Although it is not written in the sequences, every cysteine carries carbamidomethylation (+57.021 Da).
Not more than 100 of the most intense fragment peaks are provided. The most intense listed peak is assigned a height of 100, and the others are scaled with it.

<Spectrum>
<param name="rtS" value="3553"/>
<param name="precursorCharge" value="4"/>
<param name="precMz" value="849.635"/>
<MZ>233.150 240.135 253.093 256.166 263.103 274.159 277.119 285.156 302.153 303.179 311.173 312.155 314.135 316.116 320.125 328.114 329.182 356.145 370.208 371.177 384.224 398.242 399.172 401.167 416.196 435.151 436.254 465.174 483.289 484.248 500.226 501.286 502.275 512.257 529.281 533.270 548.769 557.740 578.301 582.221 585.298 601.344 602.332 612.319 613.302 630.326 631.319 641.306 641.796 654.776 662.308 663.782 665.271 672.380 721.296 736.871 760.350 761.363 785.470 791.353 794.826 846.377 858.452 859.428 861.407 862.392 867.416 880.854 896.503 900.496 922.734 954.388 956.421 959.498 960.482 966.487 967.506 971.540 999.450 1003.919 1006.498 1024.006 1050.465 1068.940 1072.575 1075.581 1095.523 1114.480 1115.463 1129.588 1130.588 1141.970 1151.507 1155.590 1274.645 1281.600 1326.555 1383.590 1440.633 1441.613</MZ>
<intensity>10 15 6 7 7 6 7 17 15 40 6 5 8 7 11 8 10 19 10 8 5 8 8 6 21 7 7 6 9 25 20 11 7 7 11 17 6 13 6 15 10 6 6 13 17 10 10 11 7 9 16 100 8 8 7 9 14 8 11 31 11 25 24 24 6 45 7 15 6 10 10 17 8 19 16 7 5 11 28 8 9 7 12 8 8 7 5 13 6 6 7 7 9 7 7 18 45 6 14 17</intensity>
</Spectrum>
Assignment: MGINLTPEEKFEVFGDFDPDDHAEETEQR 99%
Formula: C147H215N37O54S; Matched intensity: 57%; Order taken from the database: M1-I3, P7-K10, F11-E12, G15-D16, P19-D20, T26-E27, Q28-R29
Identified fragments: 663.782 y11++, 1326.555 y11, 862.392 y7, 303.179 y2, 791.353 y6, 999.450 y8, 416.196 b4, 500.226 y8++, 356.145 PEE internal, 613.302 b6-NH3, 533.270 y4, 954.388 y16++, 285.156 GIN internal, 662.308 y5, 302.153 b3, 880.854 y15++, 760.350 PEEKFE internal, 557.740 y9++, 1114.480 y9, 612.319 b6-H2O, 794.826 y13++, 529.281 b5, 320.125 FGD internal, 501.286 a5, 329.182 NLT internal, 630.326 b6, 922.734 y23+++, 654.776 y11-H2O++, 399.172 b4-NH3, 956.421 y24+++, 1003.919 y17++, 328.114 DPD internal, 398.242 GINL internal, 263.103 DF internal, 277.119 FE internal, 512.257 b5-NH3, 1141.970 y19++, 721.296 y12++, 435.151 GDFD internal, 274.159 a3, 253.093 DH internal, 465.174 PDDH internal, 548.769 b10-NH3++, 311.173 NLT-H2O internal, 1383.590 y23++, 602.332 a6
Probable co-eluting peptide: KTLTDPTPLYFAAGTADLAVQQAR (3+), giving 502.275 y4, 601.344 y5, 672.380 y6, 1072.575 y10

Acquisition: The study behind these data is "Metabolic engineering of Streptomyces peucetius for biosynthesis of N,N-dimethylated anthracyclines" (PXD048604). The sample under study is from Streptomyces peucetius subsp. caesius. Digestion was done with trypsin. Fragmentation: HCD; instrument: Q Exactive HF.